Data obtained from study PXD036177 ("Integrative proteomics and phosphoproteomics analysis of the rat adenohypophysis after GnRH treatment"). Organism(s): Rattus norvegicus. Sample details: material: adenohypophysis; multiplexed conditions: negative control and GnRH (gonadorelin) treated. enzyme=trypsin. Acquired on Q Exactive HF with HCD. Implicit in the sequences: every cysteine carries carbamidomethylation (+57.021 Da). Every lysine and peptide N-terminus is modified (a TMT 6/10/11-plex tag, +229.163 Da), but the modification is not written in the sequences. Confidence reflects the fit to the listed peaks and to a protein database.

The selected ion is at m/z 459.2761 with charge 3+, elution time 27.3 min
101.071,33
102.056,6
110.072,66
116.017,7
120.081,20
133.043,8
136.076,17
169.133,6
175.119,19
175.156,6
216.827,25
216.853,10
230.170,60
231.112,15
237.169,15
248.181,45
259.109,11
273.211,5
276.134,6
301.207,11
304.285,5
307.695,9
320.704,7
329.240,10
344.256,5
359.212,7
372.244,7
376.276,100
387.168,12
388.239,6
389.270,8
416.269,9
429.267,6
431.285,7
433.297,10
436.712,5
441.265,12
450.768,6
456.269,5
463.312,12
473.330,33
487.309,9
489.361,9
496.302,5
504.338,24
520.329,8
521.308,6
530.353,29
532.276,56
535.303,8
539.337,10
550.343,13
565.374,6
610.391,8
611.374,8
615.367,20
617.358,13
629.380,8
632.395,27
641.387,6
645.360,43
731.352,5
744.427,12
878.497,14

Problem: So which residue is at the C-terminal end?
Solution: Lysine (K)

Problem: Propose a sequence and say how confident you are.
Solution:
1. AACLVQQK, 0.99

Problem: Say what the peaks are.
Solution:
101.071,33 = Q immonium
102.056,6 = ?
110.072,66 = ?
116.017,7 = ?
120.081,20 = ?
133.043,8 = C(cam) immonium
136.076,17 = ?
169.133,6 = ?
175.119,19 = ?
175.156,6 = ?
216.827,25 = ?
216.853,10 = ?
230.170,60 = tag ion
231.112,15 = ?
237.169,15 = ?
248.181,45 = ?
259.109,11 = ?
273.211,5 = a1
276.134,6 = ?
301.207,11 = b1
304.285,5 = ?
307.695,9 = ?
320.704,7 = ?
329.240,10 = ?
344.256,5 = ?
359.212,7 = y7(3+)
372.244,7 = b2
376.276,100 = y1
387.168,12 = ?
388.239,6 = ?
389.270,8 = ?
416.269,9 = ?
429.267,6 = ?
431.285,7 = ?
433.297,10 = ?
436.712,5 = ?
441.265,12 = ?
450.768,6 = ?
456.269,5 = ?
463.312,12 = ?
473.330,33 = ?
487.309,9 = y2-17
489.361,9 = ?
496.302,5 = ?
504.338,24 = y2
520.329,8 = ?
521.308,6 = ?
530.353,29 = ?
532.276,56 = b3
535.303,8 = ?
539.337,10 = ?
550.343,13 = ?
565.374,6 = ?
610.391,8 = ?
611.374,8 = ?
615.367,20 = y3-17
617.358,13 = ?
629.380,8 = ?
632.395,27 = y3
641.387,6 = ?
645.360,43 = b4
731.352,5 = ?
744.427,12 = b5
878.497,14 = ?